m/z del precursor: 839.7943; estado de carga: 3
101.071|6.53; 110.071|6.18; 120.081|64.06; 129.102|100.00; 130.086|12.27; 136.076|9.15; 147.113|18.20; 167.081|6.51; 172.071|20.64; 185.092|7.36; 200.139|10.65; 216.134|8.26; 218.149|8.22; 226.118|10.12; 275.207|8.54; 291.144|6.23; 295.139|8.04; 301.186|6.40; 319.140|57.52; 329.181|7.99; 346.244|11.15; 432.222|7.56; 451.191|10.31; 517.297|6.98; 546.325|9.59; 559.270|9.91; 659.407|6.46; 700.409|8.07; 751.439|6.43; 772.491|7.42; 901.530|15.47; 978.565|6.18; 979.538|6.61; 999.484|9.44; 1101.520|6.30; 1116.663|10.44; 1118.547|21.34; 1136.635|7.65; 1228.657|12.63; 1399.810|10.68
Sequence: NGFIQSLKDDPSVSKEILAEAKK (near certain)
Chemical formula: C111H185N29O37
Precursor error: +4.9 ppm
Matched intensity: 79%
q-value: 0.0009
Observed mass: 2516.361 Da
Marked peaks:
101.071 → Imm-Q
120.081 → Imm-F
129.102 → y1-H2O+
130.086 → y1-NH3+
147.113 → y1+
167.081 → int(PS-H2O)
172.071 → b2+
185.092 → int(PS)
200.139 → int(AK)
216.134 → int(SK)
275.207 → y2+
291.144 → a3+
319.140 → b3+
329.181 → int(IQS)
346.244 → y3+
432.222 → b4+
546.325 → y5+
659.407 → y6+
700.409 → y13++
772.491 → y7+
901.530 → y8+
979.538 → y18++
1101.520 → b10-NH3+
1116.663 → y10+
1118.547 → b10+
1399.810 → y13+

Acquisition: The sample was sourced from Mus musculus. Sample conditions: strain: Fh1fl/fl cell line; material: cells; genotype: wild type (Fh1 floxed); treatment: normal IgG pull-down; time: 48 hours culture; extract: RIME immunoprecipitation, on-bead tryptic digest. The digestion used trypsin. Acquisition: HCD on Q Exactive HF.